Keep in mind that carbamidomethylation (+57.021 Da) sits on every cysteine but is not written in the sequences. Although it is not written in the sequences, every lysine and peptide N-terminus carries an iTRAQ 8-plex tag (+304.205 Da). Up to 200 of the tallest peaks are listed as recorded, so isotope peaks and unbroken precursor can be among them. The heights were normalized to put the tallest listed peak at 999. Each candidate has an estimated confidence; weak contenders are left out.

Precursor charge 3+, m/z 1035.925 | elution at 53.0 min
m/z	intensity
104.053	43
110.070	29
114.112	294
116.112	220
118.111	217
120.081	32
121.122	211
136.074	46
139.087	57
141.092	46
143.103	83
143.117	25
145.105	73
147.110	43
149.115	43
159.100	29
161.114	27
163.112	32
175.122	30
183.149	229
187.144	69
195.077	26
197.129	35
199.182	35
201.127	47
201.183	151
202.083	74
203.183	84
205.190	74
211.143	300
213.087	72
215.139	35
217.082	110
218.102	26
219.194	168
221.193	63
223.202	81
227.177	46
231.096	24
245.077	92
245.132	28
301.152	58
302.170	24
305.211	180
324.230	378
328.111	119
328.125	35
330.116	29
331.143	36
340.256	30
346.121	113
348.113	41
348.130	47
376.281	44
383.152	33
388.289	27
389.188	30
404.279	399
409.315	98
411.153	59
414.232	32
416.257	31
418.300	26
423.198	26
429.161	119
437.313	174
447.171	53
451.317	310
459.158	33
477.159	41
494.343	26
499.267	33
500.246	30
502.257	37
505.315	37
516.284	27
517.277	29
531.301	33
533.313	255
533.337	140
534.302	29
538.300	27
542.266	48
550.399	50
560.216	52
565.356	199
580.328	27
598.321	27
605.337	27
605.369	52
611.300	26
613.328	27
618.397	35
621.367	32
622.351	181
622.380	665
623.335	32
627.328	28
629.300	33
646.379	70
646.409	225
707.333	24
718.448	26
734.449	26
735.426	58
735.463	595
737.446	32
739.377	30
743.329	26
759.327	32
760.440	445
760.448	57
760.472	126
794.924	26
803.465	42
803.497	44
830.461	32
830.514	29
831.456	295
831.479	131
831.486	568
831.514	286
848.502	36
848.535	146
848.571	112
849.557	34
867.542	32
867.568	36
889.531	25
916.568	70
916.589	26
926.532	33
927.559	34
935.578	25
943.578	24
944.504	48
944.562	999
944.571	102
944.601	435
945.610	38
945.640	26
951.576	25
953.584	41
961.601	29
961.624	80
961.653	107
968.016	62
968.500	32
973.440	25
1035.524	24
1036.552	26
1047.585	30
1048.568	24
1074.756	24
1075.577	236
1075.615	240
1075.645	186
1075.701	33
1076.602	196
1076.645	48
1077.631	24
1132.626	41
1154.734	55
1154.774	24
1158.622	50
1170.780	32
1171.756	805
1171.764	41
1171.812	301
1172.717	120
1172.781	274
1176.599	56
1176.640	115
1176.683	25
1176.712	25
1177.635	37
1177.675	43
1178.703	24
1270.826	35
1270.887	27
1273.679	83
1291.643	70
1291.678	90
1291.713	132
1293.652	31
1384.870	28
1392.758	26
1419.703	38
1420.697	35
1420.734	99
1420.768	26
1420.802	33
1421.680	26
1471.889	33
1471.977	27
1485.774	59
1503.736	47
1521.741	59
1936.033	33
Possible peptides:
#1 VELNALMTDETISNVPILILGNK [very strong]
Modified residues: only the fixed ones; Chemical formula: C124[13C]14H237N33[15N]2O42S; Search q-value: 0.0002; Protein match: small monomeric GTPase (SAR1A, A0ABI7YVS7); Position in protein: 113-135
Explained peaks: 451.317 (y1) | 565.356 (y2) | 622.380 (y3) | 735.463 (y4) | 848.535 (y5) | 961.624 (y6) | 1171.764 (y8) | 1270.826 (y9) | 1384.870 (y10) | 1471.889 (y11) | 404.279 (b1) | 533.313 (b2) | 646.409 (b3) | 760.448 (b4) | 831.486 (b5) | 944.571 (b6) | 1075.615 (b7) | 1176.640 (b8) | 1291.678 (b9) | 1420.734 (b10) | 1521.741 (b11) | 718.448 (y4-NH3) | 831.514 (y5-NH3) | 416.257 (y5-NH3^2+) | 944.601 (y6-NH3) | 1154.734 (y8-NH3) | 927.559 (b6-NH3) | 1158.622 (b8-H2O) | 1273.679 (b9-H2O) | 1503.736 (b11-H2O) | 376.281 (a1) | 916.568 (a6) | 301.152 (int(SNV)) | 302.170 (int(TIS)) | 328.111 (int(TDE-H2O)) | 340.256 (int(ILI)) | 346.121 (int(TDE)) | 414.232 (int(ISNV)) | 437.313 (int(PILI)) | 447.171 (int(TDET)) | 477.159 (int(MTDE)) | 104.053 (imm. M) | 305.211 (cleaved tag) | 114.112 (reporter) | 116.112 (reporter) | 118.111 (reporter) | 121.122 (reporter) | 945.610 (y6-NH3 isotope) | 1177.635 (b8 isotope)

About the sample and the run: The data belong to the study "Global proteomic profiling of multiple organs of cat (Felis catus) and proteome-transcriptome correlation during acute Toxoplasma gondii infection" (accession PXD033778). The sample was obtained from Felis catus. The sample: time: 7 days post-infection. Digestion protease: trypsin. The peptides were measured on TripleTOF 5600.